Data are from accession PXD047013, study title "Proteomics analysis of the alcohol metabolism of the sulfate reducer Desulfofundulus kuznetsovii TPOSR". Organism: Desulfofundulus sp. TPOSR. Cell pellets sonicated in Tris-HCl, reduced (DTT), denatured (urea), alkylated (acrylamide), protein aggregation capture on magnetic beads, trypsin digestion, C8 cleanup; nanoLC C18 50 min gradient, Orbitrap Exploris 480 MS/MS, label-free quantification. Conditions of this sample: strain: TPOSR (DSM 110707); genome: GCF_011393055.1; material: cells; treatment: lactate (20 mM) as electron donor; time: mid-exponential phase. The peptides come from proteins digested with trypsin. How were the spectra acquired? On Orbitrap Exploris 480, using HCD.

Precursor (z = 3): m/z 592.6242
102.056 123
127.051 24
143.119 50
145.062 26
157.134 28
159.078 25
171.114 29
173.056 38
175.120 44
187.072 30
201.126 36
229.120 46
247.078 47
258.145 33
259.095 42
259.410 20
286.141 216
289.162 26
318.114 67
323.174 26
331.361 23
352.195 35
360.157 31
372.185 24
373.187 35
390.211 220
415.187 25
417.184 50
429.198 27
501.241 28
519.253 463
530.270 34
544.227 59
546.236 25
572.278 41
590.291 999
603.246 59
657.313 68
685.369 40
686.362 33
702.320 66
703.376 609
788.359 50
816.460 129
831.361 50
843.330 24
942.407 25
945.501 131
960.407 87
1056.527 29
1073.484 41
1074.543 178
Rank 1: GDLMDAVEEILAETNR
Posterior probability: 99%
Mods: none
Error: +5.6 ppm
Cleavages seen: 13 of 15
Residues the ladder does not order: G1-D2, D5-A6
Marked peaks: y5 590.291, y6 703.376, y4 519.253, y3 390.211, b3 286.141, y9 1074.543, y8 945.501, y7 816.460, Imm-E 102.056, b9 960.407, int MDA 318.114, b7 702.320, b6 603.246, b8 831.361, b4 417.184, int AV-28 143.119, int MD 247.078, int DL 229.120, y1 175.120, int EE 259.095, b10 1073.484, y5-18 572.278, y6-18 685.369, b2 173.056, int DL-28 201.126, y3-17 373.187, y6(2+) 352.195, a3 258.145, int DLM 360.157, int DA 187.072, int AV 171.114, y9-18 1056.527, y4-18 501.241, int AVEE 429.198, a2 145.062, y2 289.162, int DAVE 415.187, int DA-28 159.078